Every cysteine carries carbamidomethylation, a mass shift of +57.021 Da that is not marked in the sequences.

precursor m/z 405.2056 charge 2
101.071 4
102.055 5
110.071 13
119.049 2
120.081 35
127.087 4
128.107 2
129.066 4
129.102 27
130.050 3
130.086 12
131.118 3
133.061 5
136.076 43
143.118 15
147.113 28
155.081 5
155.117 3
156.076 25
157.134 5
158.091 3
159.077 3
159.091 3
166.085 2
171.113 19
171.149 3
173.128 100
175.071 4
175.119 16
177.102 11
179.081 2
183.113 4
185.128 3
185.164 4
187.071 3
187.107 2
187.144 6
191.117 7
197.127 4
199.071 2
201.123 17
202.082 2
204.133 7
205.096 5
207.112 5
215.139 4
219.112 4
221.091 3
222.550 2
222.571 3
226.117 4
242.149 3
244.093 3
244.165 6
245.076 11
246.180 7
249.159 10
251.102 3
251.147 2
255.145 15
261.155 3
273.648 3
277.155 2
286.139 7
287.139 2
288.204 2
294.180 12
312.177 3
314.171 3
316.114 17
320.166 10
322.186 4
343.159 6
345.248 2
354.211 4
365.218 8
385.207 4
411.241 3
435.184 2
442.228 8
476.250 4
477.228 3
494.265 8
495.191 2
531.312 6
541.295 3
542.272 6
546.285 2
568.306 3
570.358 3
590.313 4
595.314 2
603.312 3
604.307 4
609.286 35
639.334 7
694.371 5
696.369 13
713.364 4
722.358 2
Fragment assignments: a2 (173.13) | imm F (120.08) | y5 (609.29) | y1 (147.11) | y1-18 (129.10) | b2 (201.12) | internal DEA (316.11) | y1-17 (130.09) | y2 (294.18) | y3 (365.22) | y4 (494.27) | imm E (102.06) | b2-18 (183.11) | y4-18 (476.25) | y4-17 (477.23) | y2-17 (277.16)
Peptide candidates:
1) SLDEAFK - 99%
Chemical formula: C36H56N8O13
Error: -0.0 ppm
Share of listed intensity explained: 40%
Backbone bonds with an ion: 5 of 6

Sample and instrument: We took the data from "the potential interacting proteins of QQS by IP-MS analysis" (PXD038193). Sample origin: Arabidopsis thaliana. The study looks for proteins that interact with QQS in Arabidopsis anthers at flower stages 12-15. Anthers from plants overexpressing tagged QQS (35S:QQS-Flag or 35S:QQS-GFP) and from wild type were immunoprecipitated with anti-FLAG or anti-GFP and analysed by MS. Wild type serves as the background control for each tag. Sample details: material: anthers; time: flower stage 12-15; genotype: QQS overexpression (35S:QQS-Flag); extract: anti-FLAG immunoprecipitation. Peptides were produced with trypsin as the protease. Data were collected with HCD fragmentation on LTQ.